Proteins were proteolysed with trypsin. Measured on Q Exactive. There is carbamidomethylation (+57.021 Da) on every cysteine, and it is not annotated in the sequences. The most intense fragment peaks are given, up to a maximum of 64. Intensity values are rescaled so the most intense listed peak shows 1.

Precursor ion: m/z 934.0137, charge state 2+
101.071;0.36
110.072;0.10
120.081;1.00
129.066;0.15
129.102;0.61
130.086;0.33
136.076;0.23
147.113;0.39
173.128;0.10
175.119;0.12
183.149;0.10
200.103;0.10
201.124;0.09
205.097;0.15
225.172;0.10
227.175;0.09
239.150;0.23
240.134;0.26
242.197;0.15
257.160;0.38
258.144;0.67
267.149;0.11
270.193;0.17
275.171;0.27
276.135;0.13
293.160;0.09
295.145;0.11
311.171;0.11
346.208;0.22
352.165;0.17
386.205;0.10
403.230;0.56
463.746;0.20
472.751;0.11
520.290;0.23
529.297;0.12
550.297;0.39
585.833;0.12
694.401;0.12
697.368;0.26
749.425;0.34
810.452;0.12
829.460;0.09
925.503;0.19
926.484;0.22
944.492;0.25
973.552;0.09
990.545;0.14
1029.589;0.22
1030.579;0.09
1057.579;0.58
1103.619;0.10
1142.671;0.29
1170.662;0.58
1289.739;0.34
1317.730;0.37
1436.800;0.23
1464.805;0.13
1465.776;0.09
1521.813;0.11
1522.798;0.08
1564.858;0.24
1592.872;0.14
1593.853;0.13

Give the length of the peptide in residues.
Peptide length = 16 residues.

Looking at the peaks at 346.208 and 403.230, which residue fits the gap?
That is a gap of 57.022, so it matches glycine (G) (residue mass 57.021).

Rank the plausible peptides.
RIPVNNYSLLFFGAQK, 0.99

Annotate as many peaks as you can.
101.071 immonium Q
120.081 immonium F
129.066 GA internal
129.102 y1-H2O
130.086 y1-NH3
136.076 immonium Y
147.113 y1
173.128 SL-CO internal
200.103 AQ internal
201.124 SL internal
205.097 FG internal
227.175 LL internal
242.197 a2
257.160 y2-H2O
258.144 y2-NH3
267.149 FF-CO internal
270.193 b2
275.171 y2
276.135 FGA internal
295.145 FF internal
311.171 PVN internal
346.208 y3
352.165 FFG internal
386.205 y4-NH3
403.230 y4
463.746 b8-H2O(2+)
472.751 b8(2+)
520.290 b9-H2O(2+)
529.297 b9(2+)
550.297 y5
585.833 b10(2+)
694.401 b6
697.368 y6
810.452 y7
925.503 precursor-NH3(2+)
926.484 b8-H2O
944.492 b8
1029.589 a9
1057.579 b9
1142.671 a10
1170.662 b10
1289.739 a11
1317.730 b11
1436.800 a12
1464.805 b12
1521.813 b13
1564.858 a14
1592.872 b14

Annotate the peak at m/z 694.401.
The ion at m/z 694.401 is b6, corresponding to the first 6 residues (RIPVNN), charge 1+.